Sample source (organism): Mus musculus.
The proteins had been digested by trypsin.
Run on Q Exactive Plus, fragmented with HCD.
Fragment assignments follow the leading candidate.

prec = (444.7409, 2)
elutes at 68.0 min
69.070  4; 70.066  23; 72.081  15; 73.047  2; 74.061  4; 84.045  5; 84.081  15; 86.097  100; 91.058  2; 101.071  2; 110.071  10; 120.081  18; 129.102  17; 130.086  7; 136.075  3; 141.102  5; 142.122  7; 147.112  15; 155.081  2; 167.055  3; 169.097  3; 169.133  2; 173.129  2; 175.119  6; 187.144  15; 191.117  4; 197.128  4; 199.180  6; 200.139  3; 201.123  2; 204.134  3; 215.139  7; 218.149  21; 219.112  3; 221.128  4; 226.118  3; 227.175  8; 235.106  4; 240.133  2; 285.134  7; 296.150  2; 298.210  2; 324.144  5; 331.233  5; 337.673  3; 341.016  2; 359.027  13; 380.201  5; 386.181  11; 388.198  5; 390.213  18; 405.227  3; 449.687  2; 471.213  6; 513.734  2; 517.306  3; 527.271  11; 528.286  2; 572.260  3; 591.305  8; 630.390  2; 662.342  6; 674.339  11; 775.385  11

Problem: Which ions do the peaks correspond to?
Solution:
m/z 147.112: y1 +K
m/z 204.134: y2 +G
m/z 390.213: y3 +W
m/z 527.271: y4 +H
m/z 674.339: y5 +F
m/z 337.673: y5++
m/z 775.385: y6 +T
m/z 388.198: y6++
m/z 215.139: b2 +IT
m/z 129.102: y1-H2O
m/z 130.086: y1-NH3
m/z 197.128: b2-H2O
m/z 187.144: a2
m/z 285.134: int(FH)
m/z 296.150: int(HW-CO)
m/z 324.144: int(HW)
m/z 386.181: int(TFH)
m/z 471.213: int(FHW)
m/z 572.260: int(TFHW)
m/z 74.061: imm(T)
m/z 84.081: imm(K-NH3)
m/z 86.097: imm(L/I)
m/z 110.071: imm(H)
m/z 120.081: imm(F)

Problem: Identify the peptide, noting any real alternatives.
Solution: ITFHWGK - 99%

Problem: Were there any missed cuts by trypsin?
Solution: Count: 0.